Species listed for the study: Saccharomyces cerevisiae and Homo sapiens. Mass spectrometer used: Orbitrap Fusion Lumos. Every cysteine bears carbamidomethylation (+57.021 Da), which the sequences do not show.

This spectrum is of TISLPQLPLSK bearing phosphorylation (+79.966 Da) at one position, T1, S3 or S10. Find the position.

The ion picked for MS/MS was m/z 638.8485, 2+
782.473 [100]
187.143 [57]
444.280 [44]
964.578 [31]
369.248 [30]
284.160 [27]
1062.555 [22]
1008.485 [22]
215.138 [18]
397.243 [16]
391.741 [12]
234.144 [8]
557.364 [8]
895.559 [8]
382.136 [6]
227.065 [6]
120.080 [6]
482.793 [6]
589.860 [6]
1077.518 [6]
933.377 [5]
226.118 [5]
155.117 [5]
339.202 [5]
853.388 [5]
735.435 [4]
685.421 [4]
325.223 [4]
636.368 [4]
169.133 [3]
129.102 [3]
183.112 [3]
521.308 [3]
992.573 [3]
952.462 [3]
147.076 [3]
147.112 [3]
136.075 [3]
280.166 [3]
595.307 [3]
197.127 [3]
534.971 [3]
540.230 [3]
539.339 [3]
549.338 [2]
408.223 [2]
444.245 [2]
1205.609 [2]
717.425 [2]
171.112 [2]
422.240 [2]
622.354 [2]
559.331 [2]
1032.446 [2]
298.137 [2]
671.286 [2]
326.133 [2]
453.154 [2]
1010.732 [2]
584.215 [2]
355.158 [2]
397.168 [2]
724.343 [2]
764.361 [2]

S3 fits b2 at 215.138 and y9 at 1062.555; the alternative, T1, fails to. Judged by y7++ at 391.741, y4 at 444.280 and y7 at 782.473, the fit is to S3 and not to S10. The peptide is TIS[+79.9663]LPQLPLSK, with the modification on S3.

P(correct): 99%
Annotated peaks:
ion	m/z
y1-H2O	129.102
y1	147.112
a2	187.143
b2-H2O	197.127
b2	215.138
int PQ	226.118
y2	234.144
b3-H3PO4	284.160
int LPQ	339.202
b3	382.136
y7++	391.741
b4-H3PO4	397.243
y4	444.280
y9-H3PO4++	482.793
int PQLPL	549.338
y5	557.364
parent-H3PO4++	589.860
b6-H3PO4	622.354
int PQLPLS	636.368
y6	685.421
b7-H3PO4	735.435
y7	782.473
y8	895.559
y9-H3PO4	964.578
y9	1062.555